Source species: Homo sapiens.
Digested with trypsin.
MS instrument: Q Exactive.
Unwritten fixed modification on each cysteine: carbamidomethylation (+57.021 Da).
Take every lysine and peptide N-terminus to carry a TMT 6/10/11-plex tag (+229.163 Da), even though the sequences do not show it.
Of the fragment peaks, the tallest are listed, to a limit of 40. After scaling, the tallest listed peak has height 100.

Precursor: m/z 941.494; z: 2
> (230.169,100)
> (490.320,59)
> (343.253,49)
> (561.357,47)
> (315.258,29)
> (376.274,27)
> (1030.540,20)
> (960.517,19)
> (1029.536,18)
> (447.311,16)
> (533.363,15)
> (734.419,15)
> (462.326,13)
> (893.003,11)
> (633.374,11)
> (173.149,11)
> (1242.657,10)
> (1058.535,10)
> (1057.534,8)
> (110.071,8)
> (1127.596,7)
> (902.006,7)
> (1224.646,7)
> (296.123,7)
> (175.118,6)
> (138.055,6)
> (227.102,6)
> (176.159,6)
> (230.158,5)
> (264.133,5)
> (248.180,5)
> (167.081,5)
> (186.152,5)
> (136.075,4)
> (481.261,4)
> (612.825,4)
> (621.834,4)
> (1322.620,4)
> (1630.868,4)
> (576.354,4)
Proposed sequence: LFAPPS(+79.97)PETGEAK, 0.99
Elemental formula: C77[13C]8H135N16[15N]2O27P
Theoretical neutral mass: 1880.9691 Da
Protein: PR domain zinc finger protein 8 (PRDM8, Q9NQV8)
Organism: Homo sapiens
Neutral mass: 1880.973 Da
Order taken from the database: P4-S6, P7-E8
Matched peaks:
- 230.169: whole tag
- 490.320: b2
- 343.253: b1
- 561.357: b3
- 315.258: a1
- 376.274: y1
- 1030.540: y8-H3PO4 isotope
- 960.517: y7
- 1029.536: y8-H3PO4
- 447.311: y2
- 533.363: a3
- 734.419: y5
- 462.326: a2
- 633.374: y4
- 227.102: int(PE)
- 576.354: y3